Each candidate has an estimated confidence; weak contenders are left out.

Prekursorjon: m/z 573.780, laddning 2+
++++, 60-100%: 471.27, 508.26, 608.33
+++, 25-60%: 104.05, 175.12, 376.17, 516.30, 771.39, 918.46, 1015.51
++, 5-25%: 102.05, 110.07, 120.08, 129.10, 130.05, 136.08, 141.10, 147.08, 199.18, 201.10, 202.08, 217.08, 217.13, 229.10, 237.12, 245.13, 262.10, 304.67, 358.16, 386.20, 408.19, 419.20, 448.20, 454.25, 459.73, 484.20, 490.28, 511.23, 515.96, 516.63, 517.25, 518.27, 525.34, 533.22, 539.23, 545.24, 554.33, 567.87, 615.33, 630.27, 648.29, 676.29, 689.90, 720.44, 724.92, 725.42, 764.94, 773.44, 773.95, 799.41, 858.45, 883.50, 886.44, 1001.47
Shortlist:
1. MPFYHPAQR (prob. 99%)
Modifications: none; Formula: C53H75N15O12S; Cleavages seen: 6 of 8; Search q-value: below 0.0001; Protein match: 3D domain protein (Amuc_0550, B2UP18); Observed mass: 1145.545 Da; Order not shown by the fragments: P6-Q8
Peak identities: 175.12 is y1; 471.27 is y4; 608.33 is y5; 304.67 is y5 2+; 771.39 is y6; 386.20 is y6 2+; 918.46 is y7; 459.73 is y7 2+; 1015.51 is y8; 508.26 is y8 2+; 229.10 is b2; 376.17 is b3; 539.23 is b4; 676.29 is b5; 358.16 is b3-H2O; 201.10 is a2; 217.13 is internal PF-CO; 245.13 is internal PF; 408.19 is internal PFY; 448.20 is internal FYH; 104.05 is imm. M; 110.07 is imm. H; 120.08 is imm. F; 136.08 is imm. Y
Probable second peptide in the scan: DFRVPPSSDQ [z=2] - 147.08 is y1; 262.10 is y2; 419.20 is b3; 518.27 is b4; 533.22 is y5; 615.33 is b5; 630.27 is y6; 799.41 is b7; 886.44 is b8; 1001.47 is b9

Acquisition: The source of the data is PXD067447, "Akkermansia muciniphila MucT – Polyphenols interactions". Taxonomy: Akkermansia muciniphila ATCC BAA-835. Sample details: strain: MucT (ATCC BAA-835); material: cells; medium: basal medium; treatment: vehicle control; time: 21 h. Enzyme: trypsin. Fragmentation was carried out by HCD, with Orbitrap Exploris 480 as the instrument.